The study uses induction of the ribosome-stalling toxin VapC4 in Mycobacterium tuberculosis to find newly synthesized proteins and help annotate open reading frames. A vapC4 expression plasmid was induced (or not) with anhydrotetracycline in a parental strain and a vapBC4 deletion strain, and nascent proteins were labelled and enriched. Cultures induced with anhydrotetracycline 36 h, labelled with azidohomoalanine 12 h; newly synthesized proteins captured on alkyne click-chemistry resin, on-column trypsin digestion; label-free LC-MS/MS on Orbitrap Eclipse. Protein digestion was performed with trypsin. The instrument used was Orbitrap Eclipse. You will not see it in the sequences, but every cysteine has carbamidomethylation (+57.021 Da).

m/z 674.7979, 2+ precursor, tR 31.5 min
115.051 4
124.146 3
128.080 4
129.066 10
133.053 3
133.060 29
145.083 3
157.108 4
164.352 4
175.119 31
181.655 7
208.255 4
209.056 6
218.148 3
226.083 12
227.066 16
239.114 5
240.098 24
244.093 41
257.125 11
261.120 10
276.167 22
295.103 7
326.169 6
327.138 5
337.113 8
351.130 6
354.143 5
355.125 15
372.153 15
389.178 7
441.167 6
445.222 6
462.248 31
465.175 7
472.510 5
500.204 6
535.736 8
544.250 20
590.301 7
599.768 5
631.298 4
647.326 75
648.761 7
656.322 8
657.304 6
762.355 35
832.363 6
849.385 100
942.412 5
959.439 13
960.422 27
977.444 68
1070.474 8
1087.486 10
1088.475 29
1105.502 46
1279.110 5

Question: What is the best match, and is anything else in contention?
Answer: DQQQSDGQWTR (almost certain, 99%)

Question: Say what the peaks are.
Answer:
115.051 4 ?
124.146 3 ?
128.080 4 ?
129.066 10 ?
133.053 3 ?
133.060 29 ?
145.083 3 ?
157.108 4 y1-18
164.352 4 ?
175.119 31 y1
181.655 7 ?
208.255 4 ?
209.056 6 ?
218.148 3 ?
226.083 12 b2-18
227.066 16 b2-17
239.114 5 ?
240.098 24 ?
244.093 41 b2
257.125 11 internal QQ
261.120 10 ?
276.167 22 y2
295.103 7 ?
326.169 6 ?
327.138 5 ?
337.113 8 ?
351.130 6 ?
354.143 5 b3-18
355.125 15 b3-17
372.153 15 b3
389.178 7 ?
441.167 6 ?
445.222 6 y3-17
462.248 31 y3
465.175 7 ?
472.510 5 ?
500.204 6 ?
535.736 8 ?
544.250 20 y9-18^2+
590.301 7 y4
599.768 5 ?
631.298 4 ?
647.326 75 y5
648.761 7 ?
656.322 8 ?
657.304 6 ?
762.355 35 y6
832.363 6 y7-17
849.385 100 y7
942.412 5 ?
959.439 13 y8-18
960.422 27 y8-17
977.444 68 y8
1070.474 8 ?
1087.486 10 y9-18
1088.475 29 y9-17
1105.502 46 y9
1279.110 5 ?

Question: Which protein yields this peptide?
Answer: Protein Rv2993c (Rv2993c, I6Y276), residues 150 to 160.

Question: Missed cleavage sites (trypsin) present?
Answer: Missed cleavages: none.